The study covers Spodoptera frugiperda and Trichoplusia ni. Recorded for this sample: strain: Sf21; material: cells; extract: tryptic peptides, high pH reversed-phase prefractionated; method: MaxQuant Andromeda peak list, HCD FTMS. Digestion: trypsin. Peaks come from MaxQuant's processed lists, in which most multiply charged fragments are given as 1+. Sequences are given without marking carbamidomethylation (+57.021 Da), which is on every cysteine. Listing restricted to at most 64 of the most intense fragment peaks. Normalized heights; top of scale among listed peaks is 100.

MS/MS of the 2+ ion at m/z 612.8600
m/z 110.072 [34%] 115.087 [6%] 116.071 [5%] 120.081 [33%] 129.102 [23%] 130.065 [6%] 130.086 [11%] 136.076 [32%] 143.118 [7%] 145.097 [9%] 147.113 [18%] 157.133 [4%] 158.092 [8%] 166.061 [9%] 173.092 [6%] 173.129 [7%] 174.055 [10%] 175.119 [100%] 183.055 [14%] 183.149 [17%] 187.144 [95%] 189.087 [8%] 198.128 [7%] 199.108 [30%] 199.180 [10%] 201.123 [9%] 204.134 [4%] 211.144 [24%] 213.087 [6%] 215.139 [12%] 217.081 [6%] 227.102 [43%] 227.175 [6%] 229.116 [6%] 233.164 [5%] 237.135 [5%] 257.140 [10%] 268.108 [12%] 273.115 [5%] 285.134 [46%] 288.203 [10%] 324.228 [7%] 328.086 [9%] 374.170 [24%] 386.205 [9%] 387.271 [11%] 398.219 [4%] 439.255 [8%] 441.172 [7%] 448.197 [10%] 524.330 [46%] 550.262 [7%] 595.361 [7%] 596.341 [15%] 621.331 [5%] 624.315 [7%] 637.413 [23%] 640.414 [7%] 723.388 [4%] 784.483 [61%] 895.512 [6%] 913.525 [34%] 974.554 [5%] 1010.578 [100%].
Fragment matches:
175.119 → y1
288.203 → y2
387.271 → y3
524.330 → y4
637.413 → y5
784.483 → y6
913.525 → y7
1010.578 → y8
215.139 → b2
158.092 → y1-NH3
895.512 → y7-H2O
187.144 → a2
183.149 → internal LP-CO
199.108 → internal PE-CO
211.144 → internal LP
227.102 → internal PE
237.135 → internal HV
374.170 → internal PEF
398.219 → internal FIH
624.315 → internal PEFIH
110.072 → Imm-H
120.081 → Imm-F
Interpretation: TLPEFIHVLR, 0.99
Modified residues: none | Share of listed intensity explained: 64% | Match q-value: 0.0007 | Order not shown by the fragments: T1-L2